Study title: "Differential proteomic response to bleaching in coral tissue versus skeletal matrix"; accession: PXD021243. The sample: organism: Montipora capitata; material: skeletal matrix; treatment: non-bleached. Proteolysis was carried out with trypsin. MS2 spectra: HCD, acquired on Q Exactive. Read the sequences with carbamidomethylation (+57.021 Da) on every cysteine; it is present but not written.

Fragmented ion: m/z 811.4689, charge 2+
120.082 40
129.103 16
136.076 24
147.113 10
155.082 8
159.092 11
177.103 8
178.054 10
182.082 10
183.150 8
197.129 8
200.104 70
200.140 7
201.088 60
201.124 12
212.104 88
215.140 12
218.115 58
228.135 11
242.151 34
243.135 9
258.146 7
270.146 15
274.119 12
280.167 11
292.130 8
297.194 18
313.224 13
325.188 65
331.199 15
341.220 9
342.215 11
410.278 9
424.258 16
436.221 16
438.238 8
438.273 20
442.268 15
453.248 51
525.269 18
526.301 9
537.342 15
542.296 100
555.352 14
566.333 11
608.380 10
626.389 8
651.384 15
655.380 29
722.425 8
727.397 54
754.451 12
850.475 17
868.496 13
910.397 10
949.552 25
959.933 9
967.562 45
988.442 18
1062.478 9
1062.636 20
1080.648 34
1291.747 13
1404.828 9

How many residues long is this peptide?
17 residues in total.

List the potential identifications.
LAGVTIAQGGVLPNIQA, almost certain, 99%

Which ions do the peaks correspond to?
218.115 -> y(2), 331.199 -> y(3), 542.296 -> y(5), 655.380 -> y(6), 242.151 -> b(3), 341.220 -> b(4), 442.268 -> b(5), 555.352 -> b(6), 626.389 -> b(7), 754.451 -> b(8), 868.496 -> b(10), 967.562 -> b(11), 1080.648 -> b(12), 1291.747 -> b(14), 1404.828 -> b(15), 200.104 -> y(2)-18, 201.088 -> y(2)-17, 525.269 -> y(5)-17, 424.258 -> b(5)-18, 537.342 -> b(6)-18, 608.380 -> b(7)-18, 850.475 -> b(10)-18, 949.552 -> b(11)-18, 1062.636 -> b(12)-18, 313.224 -> a(4), 197.129 -> internal-TI-18, 200.140 -> internal-NI-28, 201.124 -> internal-VT, 212.104 -> internal-PN, 215.140 -> internal-TI, 228.135 -> internal-NI, 258.146 -> internal-GVT, 325.188 -> internal-LPN, 438.273 -> internal-LPNI, 453.248 -> internal-PNIQ

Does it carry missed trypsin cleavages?
Zero missed sites.